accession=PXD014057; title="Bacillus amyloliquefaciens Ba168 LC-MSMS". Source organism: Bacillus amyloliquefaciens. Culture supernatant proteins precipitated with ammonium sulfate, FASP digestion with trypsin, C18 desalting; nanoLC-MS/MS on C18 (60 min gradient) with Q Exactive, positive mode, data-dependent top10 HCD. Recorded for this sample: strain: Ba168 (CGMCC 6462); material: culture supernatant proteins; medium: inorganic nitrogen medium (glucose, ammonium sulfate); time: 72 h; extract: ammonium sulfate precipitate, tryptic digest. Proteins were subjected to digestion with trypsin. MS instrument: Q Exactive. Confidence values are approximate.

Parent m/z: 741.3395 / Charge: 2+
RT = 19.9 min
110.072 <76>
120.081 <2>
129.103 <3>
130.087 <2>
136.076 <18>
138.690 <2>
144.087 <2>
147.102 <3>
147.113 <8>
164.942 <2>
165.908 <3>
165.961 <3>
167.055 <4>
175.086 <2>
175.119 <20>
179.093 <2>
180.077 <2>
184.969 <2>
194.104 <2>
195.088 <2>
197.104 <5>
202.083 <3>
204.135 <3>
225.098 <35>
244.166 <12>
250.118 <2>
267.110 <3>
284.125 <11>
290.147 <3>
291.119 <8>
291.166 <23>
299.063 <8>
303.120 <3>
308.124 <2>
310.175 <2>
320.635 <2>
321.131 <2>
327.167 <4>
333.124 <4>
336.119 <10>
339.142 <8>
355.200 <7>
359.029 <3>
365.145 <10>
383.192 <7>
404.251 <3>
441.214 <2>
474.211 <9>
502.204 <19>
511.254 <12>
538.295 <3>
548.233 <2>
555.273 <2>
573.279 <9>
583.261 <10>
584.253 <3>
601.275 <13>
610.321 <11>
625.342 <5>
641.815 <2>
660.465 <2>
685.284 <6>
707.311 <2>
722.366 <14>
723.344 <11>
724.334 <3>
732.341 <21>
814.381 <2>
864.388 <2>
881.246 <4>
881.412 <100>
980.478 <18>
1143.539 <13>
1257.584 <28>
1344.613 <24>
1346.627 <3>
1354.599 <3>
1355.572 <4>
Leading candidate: HSNYVPVHEEDR - high
Molecular formula: C63H92N20O22 | Error: -3.4 ppm | Intensity explained: 65% | Cleavages seen: 9 of 11
Fragment assignments: 110.072 = imm H, 136.076 = imm Y, 175.119 = y1, 197.104 = a2, 202.083 = internal SN, 225.098 = b2, 267.110 = internal HE, 290.147 = y2, 321.131 = b3-H2O, 339.142 = b3, 365.145 = internal SNY, 441.214 = y7++, 474.211 = a4, 502.204 = b4, 548.233 = y4, 573.279 = a5, 583.261 = b5-H2O, 584.253 = b5-NH3, 601.275 = b5, 685.284 = y5, 732.341 = precursor-H2O++, 864.388 = y7-NH3, 881.412 = y7, 980.478 = y8, 1143.539 = y9, 1257.584 = y10, 1344.613 = y11